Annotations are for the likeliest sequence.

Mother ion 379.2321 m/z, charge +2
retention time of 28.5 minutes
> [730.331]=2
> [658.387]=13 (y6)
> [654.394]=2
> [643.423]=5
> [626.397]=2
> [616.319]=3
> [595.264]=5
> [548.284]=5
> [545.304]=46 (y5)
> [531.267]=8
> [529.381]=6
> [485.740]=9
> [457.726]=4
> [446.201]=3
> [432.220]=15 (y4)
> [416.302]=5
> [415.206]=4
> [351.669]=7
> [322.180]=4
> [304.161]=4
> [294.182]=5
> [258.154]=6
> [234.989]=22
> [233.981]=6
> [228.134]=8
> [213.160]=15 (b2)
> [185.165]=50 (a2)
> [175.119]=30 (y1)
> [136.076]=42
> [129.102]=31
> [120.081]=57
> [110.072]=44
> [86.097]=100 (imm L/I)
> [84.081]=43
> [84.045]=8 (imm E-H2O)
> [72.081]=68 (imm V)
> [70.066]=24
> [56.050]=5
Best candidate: VLLGEAR
Est. probability: 90%
Alternative assignments: none close
PTMs: none
Formula: C33H60N10O10
Precursor mass error: +0.3 ppm
Cleavages seen: 4 of 6
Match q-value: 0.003
Protein: ATP-dependent Clp protease proteolytic subunit, mitochondrial (Clpp, O88696)
Protein positions: 5-11
Protein's organism: Mus musculus
Measured neutral mass: 756.450 Da

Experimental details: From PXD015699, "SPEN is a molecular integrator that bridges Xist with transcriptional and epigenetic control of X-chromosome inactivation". Sample from Mus musculus. Sample conditions: material: nuclear extract; extract: GFP-trap immunoprecipitate. Digestion: trypsin. MS2 spectra: HCD, acquired on Q Exactive HF-X.